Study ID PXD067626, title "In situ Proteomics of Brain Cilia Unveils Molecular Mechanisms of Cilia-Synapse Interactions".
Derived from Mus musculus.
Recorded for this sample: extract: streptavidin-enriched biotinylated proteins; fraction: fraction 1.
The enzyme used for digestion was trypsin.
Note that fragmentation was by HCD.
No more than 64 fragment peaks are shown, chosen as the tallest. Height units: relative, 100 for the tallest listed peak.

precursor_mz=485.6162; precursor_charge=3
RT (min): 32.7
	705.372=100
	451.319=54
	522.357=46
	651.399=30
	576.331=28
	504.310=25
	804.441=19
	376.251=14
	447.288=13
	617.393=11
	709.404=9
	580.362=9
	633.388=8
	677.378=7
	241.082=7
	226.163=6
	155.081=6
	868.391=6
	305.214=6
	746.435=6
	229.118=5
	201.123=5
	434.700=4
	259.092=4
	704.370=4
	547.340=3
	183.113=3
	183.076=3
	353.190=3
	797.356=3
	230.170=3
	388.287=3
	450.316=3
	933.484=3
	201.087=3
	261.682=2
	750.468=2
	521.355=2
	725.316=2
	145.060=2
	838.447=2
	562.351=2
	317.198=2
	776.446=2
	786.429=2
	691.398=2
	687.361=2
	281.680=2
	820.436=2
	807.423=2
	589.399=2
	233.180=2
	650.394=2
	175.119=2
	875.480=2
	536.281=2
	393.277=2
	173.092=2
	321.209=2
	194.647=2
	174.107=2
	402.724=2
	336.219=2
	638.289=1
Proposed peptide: (tmtpro)-AAEEVEAK(tmtpro) [secure, 99%]
Mods: a TMTpro tag on the N-terminus and a TMTpro tag on K8 | Calculated mass: 1453.8274 Da | Precursor error: -0.4 ppm | Explained intensity: 72% | Protein: MICOS complex subunit Mic19 (Chchd3, Q9CRB9) | Location: 166-173 | Neutral mass: 1453.827 Da
Fragment annotation:
  173.092 internal AE-CO
  183.076 internal AE-H2O
  201.087 internal AE
  201.123 internal EV-CO
  226.163 y1++
  229.118 internal EV
  241.082 internal EE-H2O
  259.092 internal EE
  261.682 y2++
  305.214 whole tag
  317.198 y3-H2O++
  376.251 b1
  447.288 b2
  451.319 y1
  522.357 y2
  576.331 b3
  633.388 y3-H2O
  651.399 y3
  677.378 a4
  687.361 b4-H2O
  705.372 b4
  750.468 y4
  776.446 a5
  786.429 b5-H2O
  804.441 b5
  933.484 b6